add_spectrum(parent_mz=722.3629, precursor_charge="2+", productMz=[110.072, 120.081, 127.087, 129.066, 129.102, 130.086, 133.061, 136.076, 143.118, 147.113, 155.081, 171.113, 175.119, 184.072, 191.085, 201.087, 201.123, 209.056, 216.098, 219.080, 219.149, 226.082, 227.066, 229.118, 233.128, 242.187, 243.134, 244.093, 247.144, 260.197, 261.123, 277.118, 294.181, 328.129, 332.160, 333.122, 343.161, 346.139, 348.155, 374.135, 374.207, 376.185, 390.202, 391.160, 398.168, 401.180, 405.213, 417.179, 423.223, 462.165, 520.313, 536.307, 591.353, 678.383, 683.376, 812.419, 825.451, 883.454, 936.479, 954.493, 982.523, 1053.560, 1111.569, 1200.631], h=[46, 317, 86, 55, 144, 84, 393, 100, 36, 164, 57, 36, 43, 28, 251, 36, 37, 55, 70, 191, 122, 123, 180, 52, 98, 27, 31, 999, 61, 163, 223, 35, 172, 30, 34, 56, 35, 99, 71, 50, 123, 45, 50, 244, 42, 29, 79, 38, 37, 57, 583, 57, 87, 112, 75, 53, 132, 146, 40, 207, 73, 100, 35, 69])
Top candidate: DQFVEFSAPYLK
ID confidence: 0.99
Molecular formula: C69H98N14O20
Precursor error: +2.1 ppm
Cleavages seen: 9 of 11
Observed mass: 1442.711 Da
Residues whose order the peaks leave open: D1-Q2, P9-Y10
Peak assignments:
- immonium F, 120.081
- y1-18, 129.102
- y1-17, 130.086
- immonium Y, 136.076
- y1, 147.113
- VE-28 internal, 201.123
- a2, 216.098
- FV-28 internal, 219.149
- b2-18, 226.082
- b2-17, 227.066
- VE internal, 229.118
- PY-28 internal, 233.128
- y2-18, 242.187
- b2, 244.093
- FV internal, 247.144
- y2, 260.197
- PY internal, 261.123
- EF internal, 277.118
- APY internal, 332.160
- b3-17, 374.135
- PYL internal, 374.207
- FVE internal, 376.185
- b3, 391.160
- y4, 520.313
- y5, 591.353
- y6, 678.383
- y7, 825.451
- y8-18, 936.479
- y8, 954.493
- y9, 1053.560
- y10, 1200.631

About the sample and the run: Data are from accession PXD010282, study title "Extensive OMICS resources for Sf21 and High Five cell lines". Species listed for the study: Spodoptera frugiperda and Trichoplusia ni. Sample conditions: strain: Sf21; material: cells; extract: tryptic peptides, high pH reversed-phase prefractionated; method: MaxQuant Andromeda peak list, HCD FTMS. Proteins were cut into peptides with trypsin. Peaks come from MaxQuant's processed lists, in which most multiply charged fragments are given as 1+.